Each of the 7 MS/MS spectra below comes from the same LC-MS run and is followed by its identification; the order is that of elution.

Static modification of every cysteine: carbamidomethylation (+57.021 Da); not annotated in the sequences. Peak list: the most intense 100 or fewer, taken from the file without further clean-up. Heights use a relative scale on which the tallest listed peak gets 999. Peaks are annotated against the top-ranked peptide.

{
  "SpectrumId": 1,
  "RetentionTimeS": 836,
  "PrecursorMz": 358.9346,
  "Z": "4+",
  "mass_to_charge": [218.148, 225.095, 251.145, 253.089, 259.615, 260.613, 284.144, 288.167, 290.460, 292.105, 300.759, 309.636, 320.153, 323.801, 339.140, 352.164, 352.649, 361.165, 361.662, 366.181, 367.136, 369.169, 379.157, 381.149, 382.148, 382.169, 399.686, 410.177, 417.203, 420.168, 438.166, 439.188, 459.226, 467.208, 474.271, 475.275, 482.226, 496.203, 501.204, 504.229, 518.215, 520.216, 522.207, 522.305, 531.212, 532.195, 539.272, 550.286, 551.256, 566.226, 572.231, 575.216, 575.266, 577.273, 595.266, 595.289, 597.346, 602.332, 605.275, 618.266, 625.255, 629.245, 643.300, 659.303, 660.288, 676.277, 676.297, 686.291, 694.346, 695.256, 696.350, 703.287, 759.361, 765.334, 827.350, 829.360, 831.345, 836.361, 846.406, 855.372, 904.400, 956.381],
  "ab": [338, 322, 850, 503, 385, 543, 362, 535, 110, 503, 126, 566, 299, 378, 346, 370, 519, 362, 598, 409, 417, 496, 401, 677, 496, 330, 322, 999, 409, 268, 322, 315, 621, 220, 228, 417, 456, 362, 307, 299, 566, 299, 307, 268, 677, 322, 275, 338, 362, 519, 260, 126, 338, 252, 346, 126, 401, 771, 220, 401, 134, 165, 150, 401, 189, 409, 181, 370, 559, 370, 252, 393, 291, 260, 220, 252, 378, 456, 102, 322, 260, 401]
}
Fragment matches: 218.148 = y2 +AK, 474.271 = y5 +GQA, 602.332 = y7 +GA, 522.305 = b5, 694.346 = b7 +GD, 551.256 = y12-H2O^2
Matches:
* VTIHAGDHGAGQAAK | 90%

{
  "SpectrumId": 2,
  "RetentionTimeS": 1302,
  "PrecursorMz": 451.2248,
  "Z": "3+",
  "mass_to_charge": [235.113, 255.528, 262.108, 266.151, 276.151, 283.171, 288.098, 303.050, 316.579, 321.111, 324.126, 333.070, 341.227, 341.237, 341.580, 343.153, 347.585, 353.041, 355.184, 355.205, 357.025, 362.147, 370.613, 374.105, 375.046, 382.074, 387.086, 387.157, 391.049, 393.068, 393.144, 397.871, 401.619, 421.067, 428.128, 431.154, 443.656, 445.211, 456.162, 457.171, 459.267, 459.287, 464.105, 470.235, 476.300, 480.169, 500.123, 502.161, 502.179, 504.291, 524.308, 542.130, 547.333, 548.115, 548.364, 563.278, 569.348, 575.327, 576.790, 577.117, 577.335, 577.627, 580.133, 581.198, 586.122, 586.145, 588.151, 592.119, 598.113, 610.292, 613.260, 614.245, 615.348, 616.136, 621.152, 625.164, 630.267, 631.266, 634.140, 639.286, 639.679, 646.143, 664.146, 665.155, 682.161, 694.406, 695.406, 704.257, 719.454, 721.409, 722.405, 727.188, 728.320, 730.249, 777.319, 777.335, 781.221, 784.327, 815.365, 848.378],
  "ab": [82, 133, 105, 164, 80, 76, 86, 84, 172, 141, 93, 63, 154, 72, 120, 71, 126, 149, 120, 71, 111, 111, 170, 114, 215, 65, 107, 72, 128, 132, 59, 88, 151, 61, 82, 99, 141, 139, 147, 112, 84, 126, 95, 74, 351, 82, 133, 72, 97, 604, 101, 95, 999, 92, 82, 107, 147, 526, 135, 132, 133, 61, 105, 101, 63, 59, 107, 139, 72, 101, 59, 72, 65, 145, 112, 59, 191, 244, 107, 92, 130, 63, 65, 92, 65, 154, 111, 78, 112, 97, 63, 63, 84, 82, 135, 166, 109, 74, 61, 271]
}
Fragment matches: 355.205 = y3 +AHK, 470.235 = y4 +D, 630.267 = y5 +C, 777.335 = y6 +F, 848.378 = y7 +A, 341.227 = b3 +RAL, 504.291 = b4 +Y, 575.327 = b5 +A, 476.300 = a4, 547.333 = a5, 445.211 = precursor-H2O^3
Matches:
* RALYAFCDAHK | 99%

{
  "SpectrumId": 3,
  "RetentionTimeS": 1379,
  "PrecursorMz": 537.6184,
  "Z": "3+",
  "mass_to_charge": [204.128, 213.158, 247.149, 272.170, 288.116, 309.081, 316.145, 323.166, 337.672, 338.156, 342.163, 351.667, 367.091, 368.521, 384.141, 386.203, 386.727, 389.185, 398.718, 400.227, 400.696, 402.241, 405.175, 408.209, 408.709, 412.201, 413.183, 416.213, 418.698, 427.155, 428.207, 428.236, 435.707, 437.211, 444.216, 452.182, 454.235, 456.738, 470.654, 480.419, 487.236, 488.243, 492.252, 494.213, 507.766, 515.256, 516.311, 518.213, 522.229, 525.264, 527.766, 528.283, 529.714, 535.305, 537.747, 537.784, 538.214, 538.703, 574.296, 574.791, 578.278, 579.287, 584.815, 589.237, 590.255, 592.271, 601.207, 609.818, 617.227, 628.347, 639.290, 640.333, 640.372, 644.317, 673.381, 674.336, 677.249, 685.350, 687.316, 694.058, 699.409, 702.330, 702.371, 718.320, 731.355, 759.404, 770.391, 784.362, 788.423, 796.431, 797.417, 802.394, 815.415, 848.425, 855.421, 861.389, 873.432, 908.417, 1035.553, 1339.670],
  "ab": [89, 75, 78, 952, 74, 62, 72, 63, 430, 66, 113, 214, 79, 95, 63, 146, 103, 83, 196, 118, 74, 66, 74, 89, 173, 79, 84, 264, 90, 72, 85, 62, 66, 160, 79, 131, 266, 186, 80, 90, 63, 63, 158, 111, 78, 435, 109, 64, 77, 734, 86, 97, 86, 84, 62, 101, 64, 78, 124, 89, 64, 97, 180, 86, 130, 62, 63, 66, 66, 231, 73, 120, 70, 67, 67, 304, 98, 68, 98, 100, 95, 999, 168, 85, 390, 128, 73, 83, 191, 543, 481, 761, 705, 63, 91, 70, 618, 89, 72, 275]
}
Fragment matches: 272.170 = y2 +PR, 444.216 = y4 +GD, 515.256 = y5 +A, 628.347 = y6 +L, 796.431 = y8 +PA, 398.718 = y8^2, 437.211 = b4, 702.330 = b6 +QH, 351.667 = b6^2, 815.415 = b7 +L, 408.209 = b7^2, 456.738 = b8^2 +P, 492.252 = b9^2 +A, 1339.670 = b13, 797.417 = b7-H2O, 674.336 = a6, 525.264 = PALAGD internal
Matches:
* IAHDQHLPALAGDPR | 85%
* IAHDQHLPAIAGDPR | 15%
These differ only by I and L, which have the same mass.

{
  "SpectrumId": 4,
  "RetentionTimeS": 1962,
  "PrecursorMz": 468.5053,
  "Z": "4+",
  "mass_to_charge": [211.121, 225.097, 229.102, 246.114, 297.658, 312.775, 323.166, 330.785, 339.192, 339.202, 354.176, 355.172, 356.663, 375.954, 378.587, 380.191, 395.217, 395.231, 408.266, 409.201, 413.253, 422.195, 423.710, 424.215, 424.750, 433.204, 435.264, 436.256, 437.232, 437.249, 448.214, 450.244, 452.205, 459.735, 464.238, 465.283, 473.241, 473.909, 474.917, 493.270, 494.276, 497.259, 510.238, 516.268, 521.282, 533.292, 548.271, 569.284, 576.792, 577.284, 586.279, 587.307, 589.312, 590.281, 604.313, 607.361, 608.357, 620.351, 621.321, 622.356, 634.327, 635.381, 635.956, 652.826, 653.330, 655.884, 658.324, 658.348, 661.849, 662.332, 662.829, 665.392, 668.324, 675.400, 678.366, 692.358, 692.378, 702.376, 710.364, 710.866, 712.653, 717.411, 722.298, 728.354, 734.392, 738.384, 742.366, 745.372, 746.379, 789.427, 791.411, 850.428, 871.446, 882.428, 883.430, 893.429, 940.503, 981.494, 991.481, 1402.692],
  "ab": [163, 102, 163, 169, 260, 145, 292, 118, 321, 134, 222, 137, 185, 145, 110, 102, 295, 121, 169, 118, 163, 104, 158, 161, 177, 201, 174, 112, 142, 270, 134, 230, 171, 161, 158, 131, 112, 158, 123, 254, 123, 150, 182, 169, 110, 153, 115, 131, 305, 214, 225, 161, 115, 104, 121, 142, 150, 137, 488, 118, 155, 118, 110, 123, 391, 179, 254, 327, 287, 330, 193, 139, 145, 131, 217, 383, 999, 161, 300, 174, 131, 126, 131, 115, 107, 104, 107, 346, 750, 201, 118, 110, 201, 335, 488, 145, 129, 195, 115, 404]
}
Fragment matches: 450.244 = y3 +FQR, 521.282 = y4 +A, 658.348 = y5 +H, 745.372 = y6 +S, 882.428 = y7 +H, 981.494 = y8 +V, 548.271 = y9^2 +N, 576.792 = y10^2 +G, 661.849 = y12^2 +GL, 710.364 = y13^2 +P, 473.909 = y13^3, 339.202 = b4, 728.354 = y6-NH3, 433.204 = y7-NH3^2, 652.826 = y12-H2O^2, 653.330 = y12-NH3^2, 1402.692 = y13-NH3, 702.376 = b15-H2O^2, 436.256 = PALPG internal, 710.866 = y13^2 M+1
Matches:
* LGPALPGLGNVHSHAFQR | 99%

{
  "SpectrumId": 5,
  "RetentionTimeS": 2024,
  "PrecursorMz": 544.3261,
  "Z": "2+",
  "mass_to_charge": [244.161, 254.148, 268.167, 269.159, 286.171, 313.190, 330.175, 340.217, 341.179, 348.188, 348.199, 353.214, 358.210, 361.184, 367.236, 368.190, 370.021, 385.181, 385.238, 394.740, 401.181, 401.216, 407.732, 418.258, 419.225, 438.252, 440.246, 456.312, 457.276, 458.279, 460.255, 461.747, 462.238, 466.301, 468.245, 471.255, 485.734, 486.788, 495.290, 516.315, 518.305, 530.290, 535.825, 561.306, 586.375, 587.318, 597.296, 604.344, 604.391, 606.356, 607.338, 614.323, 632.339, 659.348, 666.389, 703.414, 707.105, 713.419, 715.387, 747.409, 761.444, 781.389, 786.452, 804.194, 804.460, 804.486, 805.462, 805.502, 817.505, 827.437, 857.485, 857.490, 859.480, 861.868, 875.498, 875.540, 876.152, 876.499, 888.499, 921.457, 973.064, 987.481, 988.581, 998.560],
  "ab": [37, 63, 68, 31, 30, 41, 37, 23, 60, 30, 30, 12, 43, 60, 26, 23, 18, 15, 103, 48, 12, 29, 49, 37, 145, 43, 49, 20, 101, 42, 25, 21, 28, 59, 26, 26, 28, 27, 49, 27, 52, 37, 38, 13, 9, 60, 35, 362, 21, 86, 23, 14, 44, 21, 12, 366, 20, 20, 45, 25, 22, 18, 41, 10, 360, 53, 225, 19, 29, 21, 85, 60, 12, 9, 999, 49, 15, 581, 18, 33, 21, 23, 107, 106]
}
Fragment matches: 358.210 = y3 +NPK, 457.276 = y4 +V, 604.344 = y5 +F, 703.414 = y6 +V, 804.460 = y7 +T, 875.498 = y8 +A, 438.252 = y8^2, 988.581 = y9 +I, 341.179 = y3-NH3, 440.246 = y4-NH3, 587.318 = y5-NH3, 786.452 = y7-H2O, 857.490 = y8-H2O, 367.236 = b4-H2O, 466.301 = b5-H2O, 361.184 = FVN internal, 419.225 = ATVF internal, 460.255 = VFVN internal, 458.279 = y4 M+1, 805.462 = y7 M+1, 876.499 = y8 M+1
Matches:
* VIATVFVNPK | 99%

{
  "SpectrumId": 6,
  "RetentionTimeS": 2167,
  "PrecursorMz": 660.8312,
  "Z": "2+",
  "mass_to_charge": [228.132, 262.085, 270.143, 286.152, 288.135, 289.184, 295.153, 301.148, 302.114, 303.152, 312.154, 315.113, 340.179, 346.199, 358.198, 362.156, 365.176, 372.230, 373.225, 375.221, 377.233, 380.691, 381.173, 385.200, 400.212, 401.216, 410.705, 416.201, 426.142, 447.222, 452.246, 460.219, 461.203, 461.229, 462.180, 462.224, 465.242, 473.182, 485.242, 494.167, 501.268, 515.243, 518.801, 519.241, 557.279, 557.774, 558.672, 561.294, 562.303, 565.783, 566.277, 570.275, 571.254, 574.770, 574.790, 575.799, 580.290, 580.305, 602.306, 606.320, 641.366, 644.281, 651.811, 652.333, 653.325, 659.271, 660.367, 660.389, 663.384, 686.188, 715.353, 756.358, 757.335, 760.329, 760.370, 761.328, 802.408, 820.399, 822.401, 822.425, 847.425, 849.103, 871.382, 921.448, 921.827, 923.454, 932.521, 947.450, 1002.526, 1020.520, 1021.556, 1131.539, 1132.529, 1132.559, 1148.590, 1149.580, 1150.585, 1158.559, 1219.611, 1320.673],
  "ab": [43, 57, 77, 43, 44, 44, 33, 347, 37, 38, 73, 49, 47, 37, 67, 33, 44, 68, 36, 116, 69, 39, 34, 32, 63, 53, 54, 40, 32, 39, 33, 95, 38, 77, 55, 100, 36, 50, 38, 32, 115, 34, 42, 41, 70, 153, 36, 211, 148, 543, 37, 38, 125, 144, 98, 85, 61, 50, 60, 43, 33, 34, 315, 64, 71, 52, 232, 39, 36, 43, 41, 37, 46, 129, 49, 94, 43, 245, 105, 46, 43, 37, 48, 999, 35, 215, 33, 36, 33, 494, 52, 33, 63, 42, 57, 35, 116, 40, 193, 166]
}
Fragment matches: 375.221 = y3 +DLK, 561.294 = y4 +W, 820.399 = y6 +CV, 410.705 = y6^2, 921.448 = y7 +T, 461.229 = y7^2, 1020.520 = y8 +V, 1148.590 = y9 +Q, 574.790 = y9^2, 1219.611 = y10 +A, 301.148 = b3 +TAQ, 400.212 = b4 +V, 501.268 = b5 +T, 760.370 = b7 +CV, 358.198 = y3-NH3, 1002.526 = y8-H2O, 1131.539 = y9-NH3, 565.783 = y9-H2O^2, 566.277 = y9-NH3^2, 644.281 = b6-NH3, 652.333 = precursor-NH3^2, 228.132 = QV internal, 262.085 = TC internal, 286.152 = VW internal, 302.114 = WD internal, 460.219 = VTCV internal, 562.303 = y4 M+1
Matches:
* TAQVTCVWDLK | 99%

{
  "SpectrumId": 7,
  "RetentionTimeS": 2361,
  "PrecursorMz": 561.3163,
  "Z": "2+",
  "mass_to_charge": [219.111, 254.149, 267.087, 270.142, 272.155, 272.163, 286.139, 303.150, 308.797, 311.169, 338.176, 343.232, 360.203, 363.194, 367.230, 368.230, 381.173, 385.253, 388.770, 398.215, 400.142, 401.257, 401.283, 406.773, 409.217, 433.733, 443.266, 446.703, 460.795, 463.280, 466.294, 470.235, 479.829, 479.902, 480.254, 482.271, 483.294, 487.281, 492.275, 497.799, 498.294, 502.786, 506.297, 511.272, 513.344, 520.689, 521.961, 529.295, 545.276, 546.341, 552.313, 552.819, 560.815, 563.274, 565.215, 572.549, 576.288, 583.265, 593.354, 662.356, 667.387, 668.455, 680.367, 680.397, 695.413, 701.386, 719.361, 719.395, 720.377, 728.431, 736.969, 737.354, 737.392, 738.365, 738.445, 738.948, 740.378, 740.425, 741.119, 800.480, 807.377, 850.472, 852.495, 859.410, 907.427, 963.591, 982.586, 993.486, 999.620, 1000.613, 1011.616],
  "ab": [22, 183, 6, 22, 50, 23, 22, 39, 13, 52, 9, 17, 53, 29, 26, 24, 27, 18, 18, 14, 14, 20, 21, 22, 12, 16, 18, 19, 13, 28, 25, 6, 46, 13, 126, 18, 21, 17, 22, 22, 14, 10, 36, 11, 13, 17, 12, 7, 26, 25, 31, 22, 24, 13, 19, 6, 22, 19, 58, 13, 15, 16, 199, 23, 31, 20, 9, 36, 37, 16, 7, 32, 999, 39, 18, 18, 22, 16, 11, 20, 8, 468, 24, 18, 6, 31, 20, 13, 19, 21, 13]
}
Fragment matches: 338.176 = y2 +YR, 409.217 = y3 +A, 480.254 = y4 +A, 680.367 = y6 +SL, 737.392 = y7 +G, 850.472 = y8 +I, 272.163 = b3 +GTL, 529.295 = b6 +IGS, 662.356 = y6-H2O, 254.149 = b3-H2O, 367.230 = b4-H2O, 695.413 = b8-H2O, 552.313 = precursor-H2O^2, 552.819 = precursor-H2O^2 M+1
Matches:
* GTLIGSLAAYR | 99%

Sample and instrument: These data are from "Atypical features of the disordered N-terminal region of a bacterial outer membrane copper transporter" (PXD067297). The sample under study is from Caulobacter vibrioides NA1000. Periplasmic/OM extraction with Zwittergent, FASP digestion with trypsin or trypsin/Glu-C, nanoElute C18 column, timsTOF Pro PASEF, Mascot search. Sample details: strain: NA1000; medium: PYE. Digestion was done with trypsin. Spectrometer: timsTOF Pro.